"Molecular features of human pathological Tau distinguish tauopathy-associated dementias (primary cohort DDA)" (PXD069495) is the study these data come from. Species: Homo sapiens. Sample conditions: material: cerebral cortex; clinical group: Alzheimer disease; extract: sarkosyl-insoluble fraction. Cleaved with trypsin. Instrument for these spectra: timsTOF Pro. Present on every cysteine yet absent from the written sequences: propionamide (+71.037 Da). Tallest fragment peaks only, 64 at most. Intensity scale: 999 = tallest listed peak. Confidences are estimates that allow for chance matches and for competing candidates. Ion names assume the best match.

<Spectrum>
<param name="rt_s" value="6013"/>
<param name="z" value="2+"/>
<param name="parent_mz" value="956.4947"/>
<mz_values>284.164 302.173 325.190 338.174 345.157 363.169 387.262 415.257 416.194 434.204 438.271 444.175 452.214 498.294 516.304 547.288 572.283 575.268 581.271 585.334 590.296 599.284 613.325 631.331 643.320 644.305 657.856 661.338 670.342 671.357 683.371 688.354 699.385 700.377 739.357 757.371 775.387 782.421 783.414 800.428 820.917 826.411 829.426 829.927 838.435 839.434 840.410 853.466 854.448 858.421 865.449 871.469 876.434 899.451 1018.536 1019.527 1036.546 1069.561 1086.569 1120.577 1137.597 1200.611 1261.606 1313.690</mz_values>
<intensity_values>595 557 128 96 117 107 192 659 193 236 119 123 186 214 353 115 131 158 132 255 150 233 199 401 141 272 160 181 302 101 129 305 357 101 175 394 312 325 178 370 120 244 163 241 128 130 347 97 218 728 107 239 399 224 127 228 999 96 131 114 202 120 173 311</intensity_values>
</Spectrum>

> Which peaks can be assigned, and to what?
284.16 b3-H2O, 302.17 b3, 325.19 int PIN, 338.17 y3, 345.16 int FNT-H2O, 363.17 int FNT, 387.26 a4, 415.26 b4, 434.20 y4-H2O, 438.27 int PINL, 452.21 y4, 498.29 b5-H2O, 516.30 b5, 581.27 y5-H2O, 599.28 y5, 613.33 b6-H2O, 631.33 b6, 670.34 b7-H2O, 688.35 b7, 699.39 int PINLFN, 757.37 b8-H2O, 775.39 b8, 826.41 y7, 858.42 b9-H2O, 876.43 b9, 1018.54 y9-H2O, 1019.53 y9-NH3, 1036.55 y9, 1086.57 b11, 1120.58 y10-NH3, 1137.60 y10, 1200.61 b12, 1313.69 b13

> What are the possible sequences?
STLITDGSTPINLFNTAF (confident)

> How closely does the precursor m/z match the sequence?
The calculated m/z equals 956.4886; accordingly, the error equals +6.4 ppm.

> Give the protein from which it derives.
Major vault protein (MVP, Q14764), residues 829 to 846.